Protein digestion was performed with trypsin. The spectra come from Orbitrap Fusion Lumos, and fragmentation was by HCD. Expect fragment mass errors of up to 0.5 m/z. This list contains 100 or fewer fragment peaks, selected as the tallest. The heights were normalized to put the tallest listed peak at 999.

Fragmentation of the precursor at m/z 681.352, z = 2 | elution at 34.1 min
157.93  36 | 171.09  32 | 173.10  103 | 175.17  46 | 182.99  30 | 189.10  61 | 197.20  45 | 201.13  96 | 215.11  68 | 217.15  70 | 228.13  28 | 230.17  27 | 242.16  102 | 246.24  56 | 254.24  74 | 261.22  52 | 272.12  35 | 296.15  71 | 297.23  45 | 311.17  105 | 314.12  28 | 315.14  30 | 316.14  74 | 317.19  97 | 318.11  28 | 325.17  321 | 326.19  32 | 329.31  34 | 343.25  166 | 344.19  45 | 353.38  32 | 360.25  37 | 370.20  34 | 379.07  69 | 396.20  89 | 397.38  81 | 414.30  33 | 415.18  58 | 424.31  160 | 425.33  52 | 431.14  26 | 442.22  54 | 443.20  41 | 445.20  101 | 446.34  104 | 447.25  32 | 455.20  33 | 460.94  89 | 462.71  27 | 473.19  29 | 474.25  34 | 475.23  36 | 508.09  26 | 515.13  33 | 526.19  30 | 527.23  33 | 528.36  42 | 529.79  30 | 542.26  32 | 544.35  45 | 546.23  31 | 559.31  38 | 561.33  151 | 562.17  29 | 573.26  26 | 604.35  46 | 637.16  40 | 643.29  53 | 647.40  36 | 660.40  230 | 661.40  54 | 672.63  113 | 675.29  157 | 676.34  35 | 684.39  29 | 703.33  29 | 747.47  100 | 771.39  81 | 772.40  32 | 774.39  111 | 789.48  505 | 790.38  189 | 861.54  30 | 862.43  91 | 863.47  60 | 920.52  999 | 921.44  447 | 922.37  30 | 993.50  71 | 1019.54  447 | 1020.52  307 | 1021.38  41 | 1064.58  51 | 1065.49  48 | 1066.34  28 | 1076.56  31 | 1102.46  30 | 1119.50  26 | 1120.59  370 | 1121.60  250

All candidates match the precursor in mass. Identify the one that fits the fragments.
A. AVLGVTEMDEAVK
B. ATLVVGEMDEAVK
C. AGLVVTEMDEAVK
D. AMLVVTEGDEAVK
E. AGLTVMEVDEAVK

AGLTVMEVDEAVK, listed as E. The number of matched b and y ions is 7 for A, 6 for B, 8 for C, 9 for D and 14 for E.

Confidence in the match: 99%
Annotated peaks: 920.52 is y8, 789.48 is y7, 921.44 is y8 13C, 1019.54 is y9, 1120.59 is y10, 325.17 is b4-H2O, 1020.52 is y9 13C, 1121.60 is y10 13C, 660.40 is y6, 790.38 is y7 13C, 343.25 is b4, 424.31 is b5-H2O, 561.33 is y5, 672.63 is precursor-H2O^2, 446.34 is y4, 242.16 is b3, 317.19 is y3, 460.94 is y8^2, 771.39 is y7-H2O, 246.24 is y2, 442.22 is b5, 661.40 is y6 13C, 425.33 is b5-H2O 13C, 414.30 is a5, 447.25 is y4 13C, 684.39 is b7-H2O, 562.17 is y5 13C, 573.26 is b6